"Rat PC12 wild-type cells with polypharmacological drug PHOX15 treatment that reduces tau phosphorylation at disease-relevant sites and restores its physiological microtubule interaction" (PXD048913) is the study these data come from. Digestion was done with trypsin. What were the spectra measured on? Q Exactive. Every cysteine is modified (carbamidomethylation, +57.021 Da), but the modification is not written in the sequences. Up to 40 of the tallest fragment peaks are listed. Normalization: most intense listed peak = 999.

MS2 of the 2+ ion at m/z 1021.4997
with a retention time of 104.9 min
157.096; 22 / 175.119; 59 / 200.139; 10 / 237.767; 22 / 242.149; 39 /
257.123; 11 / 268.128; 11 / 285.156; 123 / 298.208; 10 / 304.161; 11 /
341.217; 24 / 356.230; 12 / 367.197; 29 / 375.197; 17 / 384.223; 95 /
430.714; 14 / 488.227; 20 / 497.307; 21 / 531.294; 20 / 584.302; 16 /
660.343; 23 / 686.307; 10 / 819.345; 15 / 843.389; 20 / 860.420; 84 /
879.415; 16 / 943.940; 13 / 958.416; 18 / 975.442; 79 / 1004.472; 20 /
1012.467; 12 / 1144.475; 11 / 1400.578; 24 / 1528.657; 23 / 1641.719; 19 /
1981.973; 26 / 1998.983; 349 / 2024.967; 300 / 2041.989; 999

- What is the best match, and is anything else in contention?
  1. [+43.0058]-IQVLQQQADDAEERAER: 0.90

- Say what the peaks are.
  * 175.119 = y1 +R
* 304.161 = y2 +E
* 375.197 = y3 +A
* 531.294 = y4 +R
* 660.343 = y5 +E
* 860.420 = y7 +AE
* 975.442 = y8 +D
* 488.227 = y8 2+
* 879.415 = y15 2+
* 157.096 = b1 +[+43.0058]-I
* 285.156 = b2 +Q
* 384.223 = b3 +V
* 497.307 = b4 +L
* 843.389 = y7-NH3
* 958.416 = y8-NH3
* 1144.475 = y10-NH3
* 1400.578 = y12-NH3
* 1528.657 = y13-NH3
* 1641.719 = y14-NH3
* 268.128 = b2-NH3
* 367.197 = b3-NH3
* 356.230 = a3
* 2041.989 = p
* 341.217 = int. QVL